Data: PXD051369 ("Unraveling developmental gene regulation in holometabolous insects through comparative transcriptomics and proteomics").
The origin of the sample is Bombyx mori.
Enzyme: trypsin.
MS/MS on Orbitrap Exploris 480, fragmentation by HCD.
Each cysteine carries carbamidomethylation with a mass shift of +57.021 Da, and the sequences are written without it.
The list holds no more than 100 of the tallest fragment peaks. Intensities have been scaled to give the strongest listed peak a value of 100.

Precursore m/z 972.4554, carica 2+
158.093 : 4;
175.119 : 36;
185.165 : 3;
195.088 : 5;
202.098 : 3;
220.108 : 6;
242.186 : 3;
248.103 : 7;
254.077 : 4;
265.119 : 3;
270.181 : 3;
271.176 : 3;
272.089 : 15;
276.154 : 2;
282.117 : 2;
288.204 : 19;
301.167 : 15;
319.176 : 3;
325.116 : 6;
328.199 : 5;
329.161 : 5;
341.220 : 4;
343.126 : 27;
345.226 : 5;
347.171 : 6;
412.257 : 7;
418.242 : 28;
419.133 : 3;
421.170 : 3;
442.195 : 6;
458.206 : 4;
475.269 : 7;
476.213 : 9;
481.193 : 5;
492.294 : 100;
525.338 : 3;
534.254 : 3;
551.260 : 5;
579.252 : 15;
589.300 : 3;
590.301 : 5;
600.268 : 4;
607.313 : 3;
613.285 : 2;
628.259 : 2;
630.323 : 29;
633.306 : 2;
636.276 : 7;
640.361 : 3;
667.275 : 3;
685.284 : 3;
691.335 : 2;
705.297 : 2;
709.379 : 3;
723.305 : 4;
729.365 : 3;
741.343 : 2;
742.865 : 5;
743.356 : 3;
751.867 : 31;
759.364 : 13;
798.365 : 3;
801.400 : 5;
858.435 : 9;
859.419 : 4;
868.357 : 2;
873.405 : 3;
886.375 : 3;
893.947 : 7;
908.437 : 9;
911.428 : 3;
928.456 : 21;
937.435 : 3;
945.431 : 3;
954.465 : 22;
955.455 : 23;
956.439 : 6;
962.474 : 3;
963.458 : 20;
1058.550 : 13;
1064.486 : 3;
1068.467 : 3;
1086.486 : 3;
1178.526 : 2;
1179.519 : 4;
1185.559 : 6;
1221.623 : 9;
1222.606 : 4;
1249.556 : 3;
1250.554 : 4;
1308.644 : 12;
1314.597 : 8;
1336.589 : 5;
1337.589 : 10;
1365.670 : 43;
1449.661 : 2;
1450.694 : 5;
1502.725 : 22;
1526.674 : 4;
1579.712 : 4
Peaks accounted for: 175.12 y1, 418.24 y4, 630.32 y6, 759.36 y7, 858.44 y8, 1058.55 y10, 1221.62 y11, 1308.64 y12, 1365.67 y13, 1502.73 y14, 751.87 y14(2+), 801.40 y15(2+), 893.95 y18(2+), 272.09 b3, 343.13 b4, 442.20 b5, 579.25 b6, 636.28 b7, 723.31 b8, 886.38 b9, 1086.49 b11, 1185.56 b12, 1314.60 b13, 1526.67 b15, 158.09 y1-NH3, 742.87 y14-H2O(2+), 743.36 y14-NH3(2+), 254.08 b3-H2O, 325.12 b4-H2O, 705.30 b8-H2O, 868.36 b9-H2O, 1068.47 b11-H2O, 551.26 a6, 963.46 precursor-H2O(2+), 195.09 internal-HG
Putative peptide: [Acetyl]-DGGAVHGSYSLVEPDGSVR (prob. 75%); alternatively none of these (prob. 25%)
Measured neutral mass: 1942.896 Da